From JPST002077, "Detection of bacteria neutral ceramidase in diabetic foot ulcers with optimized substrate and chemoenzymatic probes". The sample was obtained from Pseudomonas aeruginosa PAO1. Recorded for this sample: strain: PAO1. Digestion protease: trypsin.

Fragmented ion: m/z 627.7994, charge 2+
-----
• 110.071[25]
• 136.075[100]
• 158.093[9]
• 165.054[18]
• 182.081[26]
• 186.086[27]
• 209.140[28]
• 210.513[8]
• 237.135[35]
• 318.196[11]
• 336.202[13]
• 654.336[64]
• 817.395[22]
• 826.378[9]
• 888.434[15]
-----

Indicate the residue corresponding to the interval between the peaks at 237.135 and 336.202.
Observed difference: 99.067. Matching residue: valine (V). Residue mass: 99.068.

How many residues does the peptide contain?
Length: 11 residues.

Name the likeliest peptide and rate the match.
HVVFNGYANAY
Chance of being right: 99%

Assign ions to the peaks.
  182.081 y1
  237.135 b2
  336.202 b3
  654.336 b6
  817.395 b7
  888.434 b8
  318.196 b3-H2O
  209.140 a2
  158.093 AN-CO internal
  186.086 AN internal
  110.071 imm(H)
  136.075 imm(Y)

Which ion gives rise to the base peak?
At m/z 136.075: imm(Y), corresponding to the immonium ion of tyrosine.

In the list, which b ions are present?
b2, b3, b6, b7 and b8.

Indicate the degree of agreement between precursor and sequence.
m/z (calc) = 627.7987; error = +1.1 ppm.